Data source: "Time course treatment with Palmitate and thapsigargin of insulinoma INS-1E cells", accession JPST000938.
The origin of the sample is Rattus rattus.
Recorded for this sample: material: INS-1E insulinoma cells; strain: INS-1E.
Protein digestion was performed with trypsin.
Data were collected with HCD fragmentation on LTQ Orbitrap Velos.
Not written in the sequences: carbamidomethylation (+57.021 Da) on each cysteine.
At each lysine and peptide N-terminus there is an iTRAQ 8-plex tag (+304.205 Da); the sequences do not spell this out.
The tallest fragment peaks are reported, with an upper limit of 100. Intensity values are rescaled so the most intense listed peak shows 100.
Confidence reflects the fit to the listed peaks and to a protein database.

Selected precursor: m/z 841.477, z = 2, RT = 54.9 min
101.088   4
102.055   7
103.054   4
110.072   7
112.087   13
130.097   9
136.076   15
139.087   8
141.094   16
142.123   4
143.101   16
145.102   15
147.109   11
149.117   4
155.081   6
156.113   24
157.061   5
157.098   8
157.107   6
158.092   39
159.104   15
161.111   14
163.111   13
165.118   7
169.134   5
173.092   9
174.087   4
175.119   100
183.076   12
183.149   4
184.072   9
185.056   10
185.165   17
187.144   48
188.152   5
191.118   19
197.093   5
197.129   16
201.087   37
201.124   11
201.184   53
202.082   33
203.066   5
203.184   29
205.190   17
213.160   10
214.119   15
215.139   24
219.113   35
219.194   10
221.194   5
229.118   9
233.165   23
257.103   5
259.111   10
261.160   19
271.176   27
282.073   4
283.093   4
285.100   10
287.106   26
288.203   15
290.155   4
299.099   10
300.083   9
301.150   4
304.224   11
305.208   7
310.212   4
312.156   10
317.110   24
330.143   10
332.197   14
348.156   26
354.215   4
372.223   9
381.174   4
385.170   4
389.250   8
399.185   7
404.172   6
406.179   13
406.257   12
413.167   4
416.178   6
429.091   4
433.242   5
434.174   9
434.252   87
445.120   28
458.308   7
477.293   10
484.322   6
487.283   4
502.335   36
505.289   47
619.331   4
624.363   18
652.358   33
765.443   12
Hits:
#1 EAFLVNSDLTLR (confidence 0.99)
Formula: C68[13C]7H124N19[15N]O23 | Monoisotopic mass: 1680.9353 Da | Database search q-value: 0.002 | Protein match: Origin recognition complex subunit 2 (Orc2, Q75PQ8) | Position in protein: 520-531 | Measured neutral mass: 1680.939 Da | Residues the ladder does not order: V5-D8
Peak assignments: {"102.055": "imm E", "112.087": "imm R-17", "157.107": "y1-18", "158.092": "y1-17", "175.119": "y1", "271.176": "y2-17", "288.203": "y2", "299.099": "int. NSD-18", "301.150": "int. VNS", "305.208": "tag ion", "317.110": "int. NSD", "332.197": "int. AFL", "372.223": "y3-17", "389.250": "y3", "406.257": "a1", "416.178": "int. VNSD", "434.252": "b1", "477.293": "a2", "484.322": "y4-18", "487.283": "b2-18", "502.335": "y4", "505.289": "b2", "624.363": "a3", "652.358": "b3", "765.443": "b4"}